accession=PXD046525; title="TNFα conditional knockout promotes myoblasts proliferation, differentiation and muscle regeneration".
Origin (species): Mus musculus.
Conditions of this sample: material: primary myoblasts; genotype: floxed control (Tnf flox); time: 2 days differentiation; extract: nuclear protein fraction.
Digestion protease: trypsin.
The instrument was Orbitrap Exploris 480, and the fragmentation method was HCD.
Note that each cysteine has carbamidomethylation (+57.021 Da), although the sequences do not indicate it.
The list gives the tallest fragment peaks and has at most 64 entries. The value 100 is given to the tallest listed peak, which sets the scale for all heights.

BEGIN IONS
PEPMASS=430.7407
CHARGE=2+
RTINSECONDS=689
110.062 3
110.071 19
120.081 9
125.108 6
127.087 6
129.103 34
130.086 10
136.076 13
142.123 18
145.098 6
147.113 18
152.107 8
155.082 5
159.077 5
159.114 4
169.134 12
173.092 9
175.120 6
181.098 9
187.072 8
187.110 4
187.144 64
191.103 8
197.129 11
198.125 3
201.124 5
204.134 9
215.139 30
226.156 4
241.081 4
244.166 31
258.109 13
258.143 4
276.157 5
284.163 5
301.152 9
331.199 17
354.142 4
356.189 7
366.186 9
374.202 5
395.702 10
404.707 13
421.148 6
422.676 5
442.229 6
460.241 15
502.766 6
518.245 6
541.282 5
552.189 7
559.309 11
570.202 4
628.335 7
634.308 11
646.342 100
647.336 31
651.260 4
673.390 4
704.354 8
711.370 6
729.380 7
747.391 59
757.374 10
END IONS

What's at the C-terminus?
Lysine, i.e. K.

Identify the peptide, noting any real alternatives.
LTSVESPK
Estimated probability: 0.99

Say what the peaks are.
y1 (147.113), y2 (244.166), y3 (331.199), y4 (460.241), y5 (559.309), y6 (646.342), y7 (747.391), y7²⁺ (374.202), b2 (215.139), y1-H2O (129.103), y1-NH3 (130.086), y2-H2O (226.156), y4-H2O (442.229), y6-H2O (628.335), y7-H2O (729.380), b2-H2O (197.129), b3-H2O (284.163), a2 (187.144), internal SV-CO (159.114), internal SV (187.110)

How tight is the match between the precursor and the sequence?
We calculate m/z 430.7398, so the error is +2.0 ppm.